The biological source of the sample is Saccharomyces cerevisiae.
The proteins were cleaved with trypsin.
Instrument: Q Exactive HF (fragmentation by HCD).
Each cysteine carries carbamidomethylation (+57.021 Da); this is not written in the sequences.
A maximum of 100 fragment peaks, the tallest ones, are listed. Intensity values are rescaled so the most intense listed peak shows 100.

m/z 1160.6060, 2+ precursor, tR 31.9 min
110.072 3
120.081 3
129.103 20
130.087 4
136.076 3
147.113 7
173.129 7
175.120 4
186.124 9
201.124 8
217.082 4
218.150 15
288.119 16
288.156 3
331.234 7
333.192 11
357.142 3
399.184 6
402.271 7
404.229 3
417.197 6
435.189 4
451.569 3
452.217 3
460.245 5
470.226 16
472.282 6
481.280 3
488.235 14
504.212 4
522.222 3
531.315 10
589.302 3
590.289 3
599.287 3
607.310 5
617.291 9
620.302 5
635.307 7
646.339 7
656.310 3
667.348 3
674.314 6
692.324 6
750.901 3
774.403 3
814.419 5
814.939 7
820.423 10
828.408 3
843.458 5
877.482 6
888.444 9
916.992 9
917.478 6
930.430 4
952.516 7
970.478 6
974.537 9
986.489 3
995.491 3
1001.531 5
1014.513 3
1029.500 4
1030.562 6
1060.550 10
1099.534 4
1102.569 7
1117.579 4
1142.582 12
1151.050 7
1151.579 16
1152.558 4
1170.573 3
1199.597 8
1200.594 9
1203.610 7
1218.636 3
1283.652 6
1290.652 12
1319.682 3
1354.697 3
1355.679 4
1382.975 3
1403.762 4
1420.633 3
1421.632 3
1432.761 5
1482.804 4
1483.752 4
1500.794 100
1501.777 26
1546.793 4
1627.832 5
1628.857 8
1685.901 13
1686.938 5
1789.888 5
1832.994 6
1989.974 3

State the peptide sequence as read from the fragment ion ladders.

With m/z 1160.6060 and charge 2+, the precursor has a neutral mass of 2319.197 Da.

y ladder from the C-terminus, baseline water + proton = 19.018:
y1 147.113: +128.095 = K
y2 218.150: +71.037 = A
y3 331.234: +113.084 = L/I
y4 402.271: +71.037 = A
y5 531.315: +129.044 = E
y6 646.339: +115.024 = D
y7 774.403: +128.064 = Q
y8 888.444: +114.041 = N
y9 1001.531: +113.087 = L/I
y10 1102.569: +101.038 = T
y11 1203.610: +101.041 = T
y12 1290.652: +87.042 = S
y14 1500.794: +210.142 = a gap, perhaps L/I + P
y16 1685.901: +185.107 = a gap, perhaps G + K
Subtracting the last y ion from MH+: 634.30 = an open gap

b ladder, starting at 1.007 for a proton, read from the N-terminus:
b2 201.124: +200.117 = a gap, perhaps L/I + S, or T + V
b3 288.156: +87.032 = S
b4 417.197: +129.041 = E
b5 488.235: +71.038 = A
b6 635.307: +147.072 = F
b7 692.324: +57.017 = G
b8 820.423: +128.099 = K
b9 917.478: +97.055 = P
b10 1030.562: +113.084 = L/I
b11 1117.579: +87.017 = S
b12 1218.636: +101.057 = T
b13 1319.682: +101.046 = T
b14 1432.761: +113.079 = L/I
b15 1546.793: +114.032 = N
b17 1789.888: +243.095 = a gap, perhaps D + Q, or E + N, or G + W
b19 1989.974: +200.086 = a gap, perhaps A + E
Last b ion to MH+ minus water: 312.22 = perhaps R + R

Partial sequence: [200.117]SEAFGKPLSTTLNQDEALAK. L stands for leucine or isoleucine, which have the same mass.

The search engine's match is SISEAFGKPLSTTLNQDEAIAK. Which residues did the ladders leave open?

SI accounts for the 200.117 gap (calc. 200.116).
The whole peptide comes to 2319.196 Da, against 2319.197 measured.

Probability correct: 99%
Peak identities:
  120.081 imm(F)
  129.103 y1-H2O
  130.087 y1-NH3
  147.113 y1
  173.129 a2
  186.124 int. GK
  201.124 b2
  217.082 int. SE
  218.150 y2
  288.119 int. SEA
  288.156 b3
  331.234 y3
  333.192 int. FGK
  399.184 b4-H2O
  402.271 y4
  404.229 int. AFGK
  417.197 b4
  435.189 int. SEAF
  470.226 b5-H2O
  488.235 b5
  531.315 y5
  607.310 a6
  617.291 b6-H2O
  635.307 b6
  646.339 y6
  674.314 b7-H2O
  692.324 b7
  750.901 y14²⁺
  774.403 y7
  814.939 y15²⁺
  820.423 b8
  843.458 y16²⁺
  888.444 y8
  916.992 y17²⁺
  917.478 b9
  952.516 y18²⁺
  986.489 b19-H2O²⁺
  995.491 b19²⁺
  1001.531 y9
  1030.562 b10
  1060.550 y20²⁺
  1102.569 y10
  1117.579 b11
  1203.610 y11
  1218.636 b12
  1290.652 y12
  1319.682 b13
  1432.761 b14
  1483.752 y14-NH3
  1500.794 y14
  1546.793 b15
  1685.901 y16
  1789.888 b17
  1832.994 y17
  1989.974 b19